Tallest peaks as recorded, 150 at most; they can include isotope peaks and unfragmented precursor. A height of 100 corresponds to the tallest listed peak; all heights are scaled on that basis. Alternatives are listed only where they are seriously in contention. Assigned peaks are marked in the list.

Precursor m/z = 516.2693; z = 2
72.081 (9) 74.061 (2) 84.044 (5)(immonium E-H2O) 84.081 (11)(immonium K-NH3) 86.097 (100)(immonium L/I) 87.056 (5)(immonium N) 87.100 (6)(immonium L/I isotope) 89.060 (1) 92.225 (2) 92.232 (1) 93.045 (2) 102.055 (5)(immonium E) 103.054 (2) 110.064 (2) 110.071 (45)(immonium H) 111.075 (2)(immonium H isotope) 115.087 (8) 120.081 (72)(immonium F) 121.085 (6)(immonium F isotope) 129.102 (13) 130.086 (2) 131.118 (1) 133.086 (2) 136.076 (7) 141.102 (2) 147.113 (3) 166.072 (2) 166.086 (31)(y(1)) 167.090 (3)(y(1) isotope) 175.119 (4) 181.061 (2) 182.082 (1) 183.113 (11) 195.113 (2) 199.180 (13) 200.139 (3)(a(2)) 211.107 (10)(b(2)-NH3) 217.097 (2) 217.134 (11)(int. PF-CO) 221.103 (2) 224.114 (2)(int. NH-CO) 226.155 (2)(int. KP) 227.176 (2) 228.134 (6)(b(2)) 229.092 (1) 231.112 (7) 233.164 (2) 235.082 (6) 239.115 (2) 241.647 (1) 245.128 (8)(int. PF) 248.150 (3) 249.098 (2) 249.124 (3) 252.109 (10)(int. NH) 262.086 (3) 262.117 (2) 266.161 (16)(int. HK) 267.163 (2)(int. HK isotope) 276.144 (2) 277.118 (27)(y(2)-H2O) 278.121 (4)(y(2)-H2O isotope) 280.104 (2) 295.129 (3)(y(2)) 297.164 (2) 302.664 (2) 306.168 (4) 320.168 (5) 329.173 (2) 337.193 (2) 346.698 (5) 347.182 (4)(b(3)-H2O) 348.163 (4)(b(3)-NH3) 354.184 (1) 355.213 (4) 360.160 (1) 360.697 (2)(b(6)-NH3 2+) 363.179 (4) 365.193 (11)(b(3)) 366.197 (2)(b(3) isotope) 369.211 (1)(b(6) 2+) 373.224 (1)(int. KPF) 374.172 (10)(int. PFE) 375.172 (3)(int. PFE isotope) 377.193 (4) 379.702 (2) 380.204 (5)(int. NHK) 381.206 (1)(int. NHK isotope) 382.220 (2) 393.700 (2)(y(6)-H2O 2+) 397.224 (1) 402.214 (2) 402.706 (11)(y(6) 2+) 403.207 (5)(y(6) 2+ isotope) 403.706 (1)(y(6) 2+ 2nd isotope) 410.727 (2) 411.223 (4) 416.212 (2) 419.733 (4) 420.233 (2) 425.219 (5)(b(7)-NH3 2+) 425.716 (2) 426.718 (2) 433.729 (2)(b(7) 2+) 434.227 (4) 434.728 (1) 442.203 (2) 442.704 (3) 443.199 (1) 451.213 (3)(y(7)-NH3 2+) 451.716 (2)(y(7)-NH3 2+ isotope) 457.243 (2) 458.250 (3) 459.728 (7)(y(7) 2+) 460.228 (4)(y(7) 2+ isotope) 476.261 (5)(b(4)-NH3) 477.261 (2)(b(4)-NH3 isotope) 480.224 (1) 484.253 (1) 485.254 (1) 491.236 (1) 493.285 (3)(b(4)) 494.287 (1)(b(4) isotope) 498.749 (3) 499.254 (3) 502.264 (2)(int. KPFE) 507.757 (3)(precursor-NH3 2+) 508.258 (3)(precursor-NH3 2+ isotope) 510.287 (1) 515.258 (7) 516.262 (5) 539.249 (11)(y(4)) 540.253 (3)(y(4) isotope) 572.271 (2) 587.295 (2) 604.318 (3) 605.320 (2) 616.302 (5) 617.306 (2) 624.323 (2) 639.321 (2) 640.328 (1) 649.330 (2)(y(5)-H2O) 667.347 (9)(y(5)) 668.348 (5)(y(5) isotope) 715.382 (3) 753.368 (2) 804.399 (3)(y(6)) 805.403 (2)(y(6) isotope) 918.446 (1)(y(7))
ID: LNHKPFEF - high
Formula: C50H70N12O12 | Monoisotopic mass: 1030.5236 Da | Error: +0.4 ppm | Intensity explained: 67% | Bonds covered: 6 of 7 | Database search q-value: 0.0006 | Organism: Drosophila melanogaster | Order not shown by the fragments: P5-F6

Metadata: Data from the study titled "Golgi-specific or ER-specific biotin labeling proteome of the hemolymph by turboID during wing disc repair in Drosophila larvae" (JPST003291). The sample under study is from Drosophila melanogaster. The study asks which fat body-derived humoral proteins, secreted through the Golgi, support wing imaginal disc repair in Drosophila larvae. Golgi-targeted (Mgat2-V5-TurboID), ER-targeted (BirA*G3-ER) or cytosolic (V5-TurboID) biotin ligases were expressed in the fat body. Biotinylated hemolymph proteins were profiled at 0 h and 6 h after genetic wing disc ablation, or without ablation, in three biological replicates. Sample conditions: material: larval hemolymph; genotype: fat body Mgat2-V5-TurboID (Golgi-targeted); treatment: wing disc ablation. The sample was digested using trypsin. Spectra from Q Exactive, fragmentation method HCD.